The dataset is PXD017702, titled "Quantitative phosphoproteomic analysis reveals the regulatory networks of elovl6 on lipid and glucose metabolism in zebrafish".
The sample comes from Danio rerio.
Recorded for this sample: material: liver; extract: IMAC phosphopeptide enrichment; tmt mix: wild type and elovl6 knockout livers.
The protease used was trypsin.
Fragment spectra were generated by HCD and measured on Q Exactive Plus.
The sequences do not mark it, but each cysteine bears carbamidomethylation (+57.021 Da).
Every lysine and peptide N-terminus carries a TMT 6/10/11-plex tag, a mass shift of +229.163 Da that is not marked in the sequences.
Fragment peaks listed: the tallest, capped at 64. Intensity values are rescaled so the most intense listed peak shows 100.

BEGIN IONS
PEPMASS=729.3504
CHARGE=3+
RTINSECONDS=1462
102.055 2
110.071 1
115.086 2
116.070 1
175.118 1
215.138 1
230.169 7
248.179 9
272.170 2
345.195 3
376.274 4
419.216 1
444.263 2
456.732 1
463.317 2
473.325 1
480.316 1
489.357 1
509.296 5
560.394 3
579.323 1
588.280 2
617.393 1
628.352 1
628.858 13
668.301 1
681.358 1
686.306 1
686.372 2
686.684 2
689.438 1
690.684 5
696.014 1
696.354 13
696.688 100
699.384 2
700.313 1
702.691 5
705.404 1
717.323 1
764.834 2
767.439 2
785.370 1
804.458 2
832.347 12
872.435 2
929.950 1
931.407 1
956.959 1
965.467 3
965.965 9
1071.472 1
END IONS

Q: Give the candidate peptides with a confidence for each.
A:
* DGGEEDVAS[Phospho]GRDEALK (0.99)

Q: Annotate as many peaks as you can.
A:
102.055  imm E
230.169  cleaved tag
345.195  b1
376.274  y1
489.357  y2
509.296  y7(2+)
560.394  y3
579.323  y9-98(2+)
588.280  b4
628.858  y10-98(2+)
686.372  y11-98(2+)
689.438  y4
696.688  precursor-98(3+)
700.313  b12-98(2+)
717.323  b5
764.834  b13-98(2+)
804.458  y5
832.347  b6
872.435  y15-98(2+)
931.407  b7
1071.472  b9-98